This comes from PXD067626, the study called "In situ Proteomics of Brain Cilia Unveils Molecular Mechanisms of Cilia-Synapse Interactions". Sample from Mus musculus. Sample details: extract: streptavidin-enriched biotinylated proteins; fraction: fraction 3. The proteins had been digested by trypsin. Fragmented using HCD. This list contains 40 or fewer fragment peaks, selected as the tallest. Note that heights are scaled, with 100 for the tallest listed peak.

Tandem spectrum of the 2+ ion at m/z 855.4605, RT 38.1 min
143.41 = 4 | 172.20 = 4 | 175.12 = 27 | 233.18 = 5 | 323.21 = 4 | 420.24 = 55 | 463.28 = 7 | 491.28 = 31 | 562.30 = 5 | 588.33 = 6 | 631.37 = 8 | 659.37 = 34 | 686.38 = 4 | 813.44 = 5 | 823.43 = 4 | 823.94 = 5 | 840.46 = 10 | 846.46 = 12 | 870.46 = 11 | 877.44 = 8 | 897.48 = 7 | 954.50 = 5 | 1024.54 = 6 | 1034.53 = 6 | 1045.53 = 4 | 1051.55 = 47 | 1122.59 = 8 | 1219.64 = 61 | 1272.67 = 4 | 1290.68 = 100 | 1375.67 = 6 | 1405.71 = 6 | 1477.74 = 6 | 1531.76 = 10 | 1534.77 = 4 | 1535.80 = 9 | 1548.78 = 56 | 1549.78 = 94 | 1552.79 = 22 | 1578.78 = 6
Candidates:
  (tmtpro)-DAPAPGGPGPVLSDR, 99%
Mods: a TMTpro tag on the N-terminus
Chemical formula: C68[13C]7H121N19[15N]2O24
Explained intensity: 65%
Cleavages seen: 9 of 14
From protein: DENN domain-containing protein 4B (Dennd4b, Q3U1Y4)
Residues the ladder does not order: P8-G9, P10-D14
Peak labels: 175.12 [y1], 420.24 [b1], 463.28 [a2], 491.28 [b2], 588.33 [b3], 631.37 [a4], 659.37 [b4], 686.38 [y6], 813.44 [b6], 823.43 [y8-NH3], 840.46 [y8], 846.46 [parent-H2O++], 870.46 [b7], 897.48 [y9], 954.50 [y10], 1024.54 [b9], 1034.53 [y11-NH3], 1051.55 [y11], 1122.59 [y12], 1219.64 [y13], 1272.67 [y14-H2O], 1290.68 [y14], 1535.80 [b14]